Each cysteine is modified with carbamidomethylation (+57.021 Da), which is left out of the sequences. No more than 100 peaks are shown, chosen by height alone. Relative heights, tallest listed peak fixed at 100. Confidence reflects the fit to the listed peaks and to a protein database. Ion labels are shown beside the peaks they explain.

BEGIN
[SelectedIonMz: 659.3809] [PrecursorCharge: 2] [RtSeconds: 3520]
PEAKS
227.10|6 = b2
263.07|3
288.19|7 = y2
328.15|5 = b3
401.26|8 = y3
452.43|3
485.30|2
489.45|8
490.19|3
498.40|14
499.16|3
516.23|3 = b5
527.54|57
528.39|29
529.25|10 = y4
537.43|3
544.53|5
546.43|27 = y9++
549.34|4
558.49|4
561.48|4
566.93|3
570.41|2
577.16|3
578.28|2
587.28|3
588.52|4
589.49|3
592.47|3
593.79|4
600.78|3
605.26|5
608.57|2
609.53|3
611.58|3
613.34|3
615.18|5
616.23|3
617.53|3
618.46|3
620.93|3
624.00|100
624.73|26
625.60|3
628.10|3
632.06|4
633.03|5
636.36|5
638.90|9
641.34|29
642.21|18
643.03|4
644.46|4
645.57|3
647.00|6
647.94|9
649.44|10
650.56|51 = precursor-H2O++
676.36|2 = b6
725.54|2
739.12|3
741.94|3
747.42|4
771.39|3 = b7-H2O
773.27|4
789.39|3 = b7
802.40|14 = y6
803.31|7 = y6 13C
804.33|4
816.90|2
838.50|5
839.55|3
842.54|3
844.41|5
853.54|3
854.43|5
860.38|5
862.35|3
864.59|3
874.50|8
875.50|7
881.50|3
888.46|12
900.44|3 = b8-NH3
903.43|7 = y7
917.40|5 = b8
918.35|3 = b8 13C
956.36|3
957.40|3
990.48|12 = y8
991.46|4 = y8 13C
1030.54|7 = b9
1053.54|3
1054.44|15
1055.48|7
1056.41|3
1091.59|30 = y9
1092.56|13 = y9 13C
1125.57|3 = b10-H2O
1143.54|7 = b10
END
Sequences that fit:
#1 LITSTCLQLLR	99%
Modifications: only the fixed ones
Chemical formula: C57H104N16O17S
Calculated monoisotopic mass: 1316.7486 Da
Error: -1.0 ppm
Intensity explained: 30%
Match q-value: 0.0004
Neutral mass: 1316.747 Da

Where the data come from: Cleavage enzyme: trypsin. Acquired with CID fragmentation. MS2 resolution: low (0.5 m/z tolerance).